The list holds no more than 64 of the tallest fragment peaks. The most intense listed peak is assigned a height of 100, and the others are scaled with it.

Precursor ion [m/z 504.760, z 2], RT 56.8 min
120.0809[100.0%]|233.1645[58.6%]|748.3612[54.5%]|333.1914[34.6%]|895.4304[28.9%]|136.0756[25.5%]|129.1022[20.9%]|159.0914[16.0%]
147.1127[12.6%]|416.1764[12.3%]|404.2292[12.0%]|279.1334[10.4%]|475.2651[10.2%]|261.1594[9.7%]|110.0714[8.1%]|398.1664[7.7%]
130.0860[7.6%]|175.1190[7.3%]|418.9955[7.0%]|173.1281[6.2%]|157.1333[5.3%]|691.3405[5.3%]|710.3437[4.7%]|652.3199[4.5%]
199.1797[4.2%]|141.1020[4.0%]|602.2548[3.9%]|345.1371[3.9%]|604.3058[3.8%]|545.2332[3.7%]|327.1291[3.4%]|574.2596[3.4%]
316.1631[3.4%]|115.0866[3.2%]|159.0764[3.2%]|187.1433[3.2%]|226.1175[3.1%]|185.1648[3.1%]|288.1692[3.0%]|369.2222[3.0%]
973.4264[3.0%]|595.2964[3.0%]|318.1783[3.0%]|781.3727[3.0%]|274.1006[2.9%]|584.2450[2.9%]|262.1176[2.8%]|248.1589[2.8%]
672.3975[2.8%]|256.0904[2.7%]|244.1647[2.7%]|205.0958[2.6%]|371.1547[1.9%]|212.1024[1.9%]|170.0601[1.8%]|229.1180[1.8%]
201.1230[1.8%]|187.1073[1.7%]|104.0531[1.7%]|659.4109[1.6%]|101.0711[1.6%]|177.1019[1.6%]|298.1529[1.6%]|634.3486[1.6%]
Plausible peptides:
* IFGSEAAWK, 99%
Modified residues: none
Formula: C48H69N11O13
Monoisotopic mass: 1007.5076 Da
Cleavages seen: 8 of 8
Protein match: Very long-chain specific acyl-CoA dehydrogenase, mitochondrial (ACADVL, P49748)
Residues: 420-428
Taxon: Homo sapiens
Observed mass: 1007.505 Da
Residues the ladder does not order: none
Fragment matches:
120.0809	imm. F
129.1022	y1-H2O+
130.0860	y1-NH3+
147.1127	y1+
159.0914	imm. W
177.1019	internal-FG-CO
205.0958	internal-FG
233.1645	a2+
256.0904	internal-GSE-H2O
261.1594	b2+
274.1006	internal-GSE
316.1631	y2-NH3+
318.1783	b3+
333.1914	y2+
345.1371	internal-GSEA
404.2292	y3+
475.2651	y4+
604.3058	y5+
691.3405	y6+
748.3612	y7+
895.4304	y8+

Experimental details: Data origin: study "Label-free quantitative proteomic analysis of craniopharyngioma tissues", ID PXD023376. Biological source: Homo sapiens. Sample conditions: material: tumor tissue; clinical group: adamantinomatous craniopharyngioma. The protein sample was treated with trypsin for digestion. Acquired on Q Exactive Plus with HCD.